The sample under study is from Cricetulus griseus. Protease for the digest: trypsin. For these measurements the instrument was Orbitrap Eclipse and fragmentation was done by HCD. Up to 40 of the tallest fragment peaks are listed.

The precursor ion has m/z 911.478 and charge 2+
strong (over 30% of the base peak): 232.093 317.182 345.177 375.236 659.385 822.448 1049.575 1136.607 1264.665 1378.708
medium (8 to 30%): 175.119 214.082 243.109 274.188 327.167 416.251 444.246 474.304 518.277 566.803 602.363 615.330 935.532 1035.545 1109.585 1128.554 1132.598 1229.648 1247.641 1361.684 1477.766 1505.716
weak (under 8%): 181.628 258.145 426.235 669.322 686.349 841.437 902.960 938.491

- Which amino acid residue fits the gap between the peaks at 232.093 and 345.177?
  The gap equals 113.084 and corresponds to leucine or isoleucine (L/I), which has a residue mass of 113.084.

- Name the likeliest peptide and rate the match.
  SSGLVNQSNLYGQVTVR - high

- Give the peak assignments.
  {"y1": 175.119, "y2": 274.188, "y3": 375.236, "y4": 474.304, "y5": 602.363, "y6": 659.385, "y7": 822.448, "y8": 935.532, "y9": 1049.575, "y10": 1136.607, "y11": 1264.665, "y12": 1378.708, "y13": 1477.766, "b3": 232.093, "b4": 345.177, "b5": 444.246, "b7": 686.349, "y11-NH3": 1247.641, "y12-NH3": 1361.684, "b3-H2O": 214.082, "b4-H2O": 327.167, "b5-H2O": 426.235, "b7-NH3": 669.322, "a4": 317.182, "a5": 416.251, "precursor-NH3^2": 902.960, "int(NQ)": 243.109, "int(SGL)": 258.145}

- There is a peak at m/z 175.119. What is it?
  That peak, m/z 175.119, is y1: the last residue (R), charge 1+.

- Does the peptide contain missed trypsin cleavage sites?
  No site was missed.